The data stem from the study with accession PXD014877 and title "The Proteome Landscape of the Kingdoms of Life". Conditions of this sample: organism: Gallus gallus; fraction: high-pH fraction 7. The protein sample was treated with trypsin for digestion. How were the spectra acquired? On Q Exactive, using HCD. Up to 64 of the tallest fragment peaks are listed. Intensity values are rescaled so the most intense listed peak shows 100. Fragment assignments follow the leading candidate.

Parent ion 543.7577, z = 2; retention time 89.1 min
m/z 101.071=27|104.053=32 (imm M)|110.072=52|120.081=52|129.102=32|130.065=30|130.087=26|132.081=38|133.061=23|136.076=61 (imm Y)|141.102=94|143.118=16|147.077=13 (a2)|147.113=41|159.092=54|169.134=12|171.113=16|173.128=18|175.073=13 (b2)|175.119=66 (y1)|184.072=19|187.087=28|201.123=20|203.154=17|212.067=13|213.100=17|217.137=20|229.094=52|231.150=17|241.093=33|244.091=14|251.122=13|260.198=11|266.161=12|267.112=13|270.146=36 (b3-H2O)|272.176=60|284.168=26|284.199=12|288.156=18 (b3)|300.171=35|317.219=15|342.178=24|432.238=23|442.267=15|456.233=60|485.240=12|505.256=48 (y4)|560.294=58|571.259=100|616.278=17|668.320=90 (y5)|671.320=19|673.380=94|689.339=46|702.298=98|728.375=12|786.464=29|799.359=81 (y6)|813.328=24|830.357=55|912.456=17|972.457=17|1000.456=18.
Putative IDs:
1) SSIMYGLC(cam)R - 99%
Modified residues: carbamidomethylation on C8 | Formula: C45H75N13O14S2 | Explained intensity: 21% | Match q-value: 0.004 | Observed mass: 1085.501 Da | Termini: one end was not made by the enzyme | Order taken from the database: G6-C8